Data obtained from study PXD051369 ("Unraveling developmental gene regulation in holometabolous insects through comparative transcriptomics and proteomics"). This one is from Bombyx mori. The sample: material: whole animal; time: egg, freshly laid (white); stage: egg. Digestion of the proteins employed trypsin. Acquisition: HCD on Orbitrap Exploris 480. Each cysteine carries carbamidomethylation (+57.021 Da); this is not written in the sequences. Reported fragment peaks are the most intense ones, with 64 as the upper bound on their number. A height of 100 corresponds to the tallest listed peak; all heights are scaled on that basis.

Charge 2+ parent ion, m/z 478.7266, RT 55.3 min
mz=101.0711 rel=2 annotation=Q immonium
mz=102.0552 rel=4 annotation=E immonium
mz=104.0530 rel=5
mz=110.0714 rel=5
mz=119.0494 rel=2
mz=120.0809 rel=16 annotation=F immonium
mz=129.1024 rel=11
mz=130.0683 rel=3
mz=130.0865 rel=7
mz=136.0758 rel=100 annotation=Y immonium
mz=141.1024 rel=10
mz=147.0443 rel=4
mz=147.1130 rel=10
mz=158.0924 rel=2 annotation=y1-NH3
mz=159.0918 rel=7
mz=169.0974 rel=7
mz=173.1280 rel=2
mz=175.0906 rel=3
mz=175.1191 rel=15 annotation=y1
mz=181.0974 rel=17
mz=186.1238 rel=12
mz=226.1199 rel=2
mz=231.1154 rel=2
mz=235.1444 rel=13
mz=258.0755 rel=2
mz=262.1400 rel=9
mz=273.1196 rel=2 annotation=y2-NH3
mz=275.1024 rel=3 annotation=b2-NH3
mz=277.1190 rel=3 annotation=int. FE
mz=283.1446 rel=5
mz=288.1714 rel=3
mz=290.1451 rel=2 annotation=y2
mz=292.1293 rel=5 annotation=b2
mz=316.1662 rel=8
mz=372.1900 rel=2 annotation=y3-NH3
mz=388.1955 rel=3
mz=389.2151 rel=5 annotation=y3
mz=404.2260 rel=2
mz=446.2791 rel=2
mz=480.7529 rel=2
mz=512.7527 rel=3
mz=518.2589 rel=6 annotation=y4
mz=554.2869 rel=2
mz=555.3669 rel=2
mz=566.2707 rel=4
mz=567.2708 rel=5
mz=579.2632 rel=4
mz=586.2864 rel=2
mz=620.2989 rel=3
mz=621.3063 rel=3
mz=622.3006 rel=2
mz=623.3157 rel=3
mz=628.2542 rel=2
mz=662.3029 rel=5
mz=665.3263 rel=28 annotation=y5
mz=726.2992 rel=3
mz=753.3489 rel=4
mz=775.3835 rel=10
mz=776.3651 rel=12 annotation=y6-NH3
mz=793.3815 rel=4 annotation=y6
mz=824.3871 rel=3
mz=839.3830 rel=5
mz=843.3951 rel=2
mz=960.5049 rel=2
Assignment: YQFEVDR
P(correct): 0.99
Lower-ranked matches: none in contention
Mods: none
Chemical formula: C43H61N11O14
Theoretical neutral mass: 955.4399 Da
Precursor mass error: -1.4 ppm
Cleavages seen: 6 of 6
Source protein: Kinesin-like protein (100144600, A1E129)
Organism: Bombyx mori
Stretches of unproven order: none